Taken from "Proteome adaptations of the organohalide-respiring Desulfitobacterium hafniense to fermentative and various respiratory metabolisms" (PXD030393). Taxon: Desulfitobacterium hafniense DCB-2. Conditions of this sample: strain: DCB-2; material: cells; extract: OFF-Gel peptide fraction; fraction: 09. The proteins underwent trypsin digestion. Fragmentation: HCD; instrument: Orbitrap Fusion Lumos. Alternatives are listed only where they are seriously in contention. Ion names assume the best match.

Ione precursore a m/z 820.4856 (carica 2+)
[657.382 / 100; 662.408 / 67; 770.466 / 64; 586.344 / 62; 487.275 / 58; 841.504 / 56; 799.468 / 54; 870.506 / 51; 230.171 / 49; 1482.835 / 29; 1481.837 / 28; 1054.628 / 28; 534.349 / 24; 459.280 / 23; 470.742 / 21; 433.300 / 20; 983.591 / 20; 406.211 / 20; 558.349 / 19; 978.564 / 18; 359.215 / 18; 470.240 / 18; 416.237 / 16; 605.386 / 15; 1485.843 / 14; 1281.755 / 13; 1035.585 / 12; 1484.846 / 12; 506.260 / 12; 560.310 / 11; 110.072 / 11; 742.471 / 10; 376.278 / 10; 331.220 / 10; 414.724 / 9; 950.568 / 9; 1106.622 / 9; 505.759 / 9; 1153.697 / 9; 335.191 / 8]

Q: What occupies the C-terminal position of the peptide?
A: K = lysine.

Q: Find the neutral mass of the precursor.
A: 1638.957 Da, calculated as (m/z − 1.00728) × 2.

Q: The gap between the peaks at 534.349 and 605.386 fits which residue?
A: Delta = 71.037; match: alanine (A) (residue mass 71.037).

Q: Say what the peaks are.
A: y1 +K(tmt) = 376.278 | y2 +G = 433.300 | y3 +T = 534.349 | y4 +A = 605.386 | y5 +G = 662.408 | y6 +H = 799.468 | y7 +A = 870.506 | y8 +I = 983.591 | y9 +A = 1054.628 | y10 +V = 1153.697 | y12 +GA = 1281.755 | b1 +(tmt)-E = 359.215 | b2 +G = 416.237 | b3 +A = 487.275 | b4 +V = 586.344 | b5 +A = 657.382 | b6 +I = 770.466 | b7 +A = 841.504 | b8 +H = 978.564 | b9 +G = 1035.585 | b10 +A = 1106.622 | a1 = 331.220 | a3 = 459.280 | a4 = 558.349 | a6 = 742.471 | a8 = 950.568 | H immonium = 110.072 | whole tag = 230.171

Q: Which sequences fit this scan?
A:
1. (tmt)-EGAVAIAHGATGK(tmt) [very strong, 99%]

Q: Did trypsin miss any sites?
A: None were missed.

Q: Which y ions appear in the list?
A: y1, y2, y3, y4, y5, y6, y7, y8, y9, y10 and y12.

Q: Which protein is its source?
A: Argininosuccinate synthase (argG, B8FWX2), residues 107 to 119.

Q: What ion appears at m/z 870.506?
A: The ion y7 gives the peak at m/z 870.506; it corresponds to the last 7 residues (AHGATGK), charge 1+.